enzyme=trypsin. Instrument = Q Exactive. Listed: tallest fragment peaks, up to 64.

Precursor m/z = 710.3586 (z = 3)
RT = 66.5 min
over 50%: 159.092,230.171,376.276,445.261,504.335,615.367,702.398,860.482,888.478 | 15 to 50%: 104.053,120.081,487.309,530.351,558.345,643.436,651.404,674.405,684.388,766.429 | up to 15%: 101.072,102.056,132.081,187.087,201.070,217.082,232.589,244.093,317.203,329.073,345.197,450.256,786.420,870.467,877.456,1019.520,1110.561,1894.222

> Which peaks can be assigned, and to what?
- Imm-Q, 101.072
- Imm-E, 102.056
- Imm-M, 104.053
- Imm-F, 120.081
- Imm-W, 159.092
- internal SE, 217.082
- intact tag, 230.171
- internal QD, 244.093
- b1, 317.203
- y1, 376.276
- b2, 445.261
- y2-NH3, 487.309
- y2, 504.335
- a3, 530.351
- b3, 558.345
- b4, 615.367
- y3, 651.404
- a5, 674.405
- b5-H2O, 684.388
- b5, 702.398
- y4, 766.429
- a6, 860.482
- b6-H2O, 870.467
- y5-NH3, 877.456
- b6, 888.478
- b7, 1019.520
- y7, 1110.561

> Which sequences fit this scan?
[+229.1629]-SQLGSWMSEQDFQK[+229.1629] [firm]

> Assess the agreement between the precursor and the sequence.
The deviation from the calculated m/z of 710.3628 is -5.9 ppm.

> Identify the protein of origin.
phosphoenolpyruvate carboxykinase (GTP) (pck2, Q6P3H6), residues 120 to 133.